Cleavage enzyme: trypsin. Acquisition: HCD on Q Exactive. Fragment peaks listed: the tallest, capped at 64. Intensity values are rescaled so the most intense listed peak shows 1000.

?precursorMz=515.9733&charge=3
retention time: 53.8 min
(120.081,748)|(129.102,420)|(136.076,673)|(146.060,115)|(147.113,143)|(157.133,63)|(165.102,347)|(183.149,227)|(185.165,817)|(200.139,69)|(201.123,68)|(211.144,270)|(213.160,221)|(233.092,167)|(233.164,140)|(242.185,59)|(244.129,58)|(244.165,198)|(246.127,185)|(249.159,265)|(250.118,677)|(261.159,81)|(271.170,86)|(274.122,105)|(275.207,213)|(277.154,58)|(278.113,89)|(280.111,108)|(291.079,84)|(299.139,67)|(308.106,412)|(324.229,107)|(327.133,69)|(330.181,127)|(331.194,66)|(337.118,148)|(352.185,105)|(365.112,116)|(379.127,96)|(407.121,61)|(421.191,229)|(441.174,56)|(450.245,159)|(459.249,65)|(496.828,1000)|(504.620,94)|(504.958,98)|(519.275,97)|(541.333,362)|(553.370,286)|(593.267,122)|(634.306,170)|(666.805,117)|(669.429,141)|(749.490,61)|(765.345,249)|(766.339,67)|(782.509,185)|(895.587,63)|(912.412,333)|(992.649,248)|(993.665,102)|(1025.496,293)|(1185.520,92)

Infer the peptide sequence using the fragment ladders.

From precursor m/z 515.9733 and charge 3+, the neutral mass comes to 1544.898 Da.

y-ion ladder, read starting at the C-terminus, from H2O plus a proton (19.018):
y1 147.113: +128.095 = K
y2 244.165: +97.052 = P
y3 331.194: +87.029 = S
y5 541.333: +210.139 = tentatively L/I + P, order unknown
y6 669.429: +128.096 = K
y7 782.509: +113.080 = L/I
y8 895.587: +113.078 = L/I
y9 992.649: +97.062 = P
How far from the last y ion to MH+? 553.26 = residues left unassigned

b series (read from the N-terminus; start 1.007, a proton):
b2 278.113: +277.106 = tentatively N + Y, order unknown
b3 441.174: +163.061 = Y

From b 441.174, y 992.649 and the neutral mass: 113.09 = L/I

The steps fix (277.106 Da)YLPLLK(210.139 Da)SPK, where a mass stands for residues that they leave open. Leu and Ile weigh the same, so both are written L.

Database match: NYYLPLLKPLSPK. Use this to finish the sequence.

The gap of 277.106 is NY, calculated 277.106.
The gap of 210.139 is PL, calculated 210.137.
Whole peptide: calculated 1544.897 Da, measured 1544.898.

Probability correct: 0.99
Explained peaks:
- 147.113: y1
- 244.165: y2
- 331.194: y3
- 541.333: y5
- 271.170: y5++
- 669.429: y6
- 782.509: y7
- 895.587: y8
- 992.649: y9
- 496.828: y9++
- 553.370: y10++
- 278.113: b2
- 441.174: b3
- 129.102: y1-H2O
- 250.118: a2
- 324.229: internal LPL
- 136.076: imm. Y
Looks chimeric with: VIFC[Carbamidomethyl]LFMDEDKK (3+, m/z 515.59): b2 213.160, y2 275.207, y4 519.275, y5 634.306, y6 765.345, y7 912.412, y8 1025.496, y9 1185.520